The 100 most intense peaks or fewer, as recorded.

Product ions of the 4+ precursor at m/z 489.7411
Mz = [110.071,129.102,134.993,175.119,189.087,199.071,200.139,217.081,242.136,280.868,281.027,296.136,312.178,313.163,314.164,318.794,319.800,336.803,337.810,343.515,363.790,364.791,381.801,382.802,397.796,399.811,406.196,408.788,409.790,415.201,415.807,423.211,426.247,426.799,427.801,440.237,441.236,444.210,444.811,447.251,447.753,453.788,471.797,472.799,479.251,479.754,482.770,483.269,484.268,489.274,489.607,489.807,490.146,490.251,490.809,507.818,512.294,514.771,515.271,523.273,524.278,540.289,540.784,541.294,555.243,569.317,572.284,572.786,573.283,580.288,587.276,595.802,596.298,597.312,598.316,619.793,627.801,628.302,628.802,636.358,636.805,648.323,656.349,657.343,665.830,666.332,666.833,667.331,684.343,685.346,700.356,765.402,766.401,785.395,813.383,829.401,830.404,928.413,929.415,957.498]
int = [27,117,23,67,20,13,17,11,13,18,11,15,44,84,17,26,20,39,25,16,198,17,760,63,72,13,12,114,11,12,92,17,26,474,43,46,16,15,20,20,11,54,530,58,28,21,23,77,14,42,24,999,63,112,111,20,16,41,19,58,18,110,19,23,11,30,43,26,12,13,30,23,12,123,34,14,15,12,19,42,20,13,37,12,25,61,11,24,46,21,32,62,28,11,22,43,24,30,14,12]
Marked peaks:
597.312 b6
540.289 b5
313.163 b2
483.269 b4
175.119 y1
765.402 y6-CH4SO
666.332 b7-H2O
523.273 y4-CH4SO
684.343 b7
440.237 y3
312.178 y2
572.284 y9 2+
829.401 y6
636.358 y5-CH4SO
514.771 y8 2+
656.349 a7
598.316 b6 isotope
700.356 y5
928.413 b9
569.317 a6
587.276 y4
479.251 y7 2+
766.401 y6-CH4SO isotope
110.071 imm(H)
572.786 y9 2+ isotope
426.247 b3
830.404 y6 isotope
667.331 b7-H2O isotope
541.294 b5 isotope
482.770 y8-CH4SO 2+
813.383 b8
479.754 y7 2+ isotope
685.346 b7 isotope
636.805 y10 2+
447.251 y7-CH4SO 2+
628.802 b12 2+
515.271 y8 2+ isotope
524.278 y4-CH4SO isotope
314.164 b2 isotope
423.211 y3-NH3
441.236 y3 isotope
512.294 a5
343.515 y8 3+
296.136 b2-NH3
444.210 internal-EDAK
627.801 y10-H2O 2+
929.415 b9 isotope
484.268 b4 isotope
619.793 b12-H2O 2+
242.136 b4 2+
580.288 b6-NH3
406.196 y6-H2O 2+
628.302 y10-H2O 2+ isotope
415.201 y6 2+
957.498 y7
573.283 y9 2+ 2nd isotope
447.753 y7-CH4SO 2+ isotope
785.395 a8
Shortlist:
1. [Formyl]-QRLGGGSEDAKEIM[Oxidation]QHR - 90%
Modifications: formylation on the N-terminus and oxidation on M14
Monoisotopic mass: 1954.9279 Da
Intensity explained: 29%
Bonds covered: 15 of 16
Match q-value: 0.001
From protein: RAC-alpha serine/threonine-protein kinase (AKT1, P31749)
Protein's organism: Homo sapiens
Precursor neutral mass: 1954.935 Da

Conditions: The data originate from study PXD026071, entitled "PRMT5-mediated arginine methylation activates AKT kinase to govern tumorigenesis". Species: Homo sapiens. The study asks whether arginine methylation directly regulates AKT kinase activity and identifies PRMT5-mediated symmetric dimethylation of AKT1 at R391. For mass spectrometry, HA-AKT1 was expressed in HEK293T cells, immunoprecipitated, gel-purified and digested to map the methylation site. Sample conditions: strain: HEK293T; material: cells; genotype: HA-AKT1 overexpression; time: 48 h post transfection; extract: HA immunoprecipitation, AKT1 gel band. Proteins were cut into peptides with trypsin. Peptides were fragmented with HCD and the spectra were recorded on Orbitrap Fusion Lumos.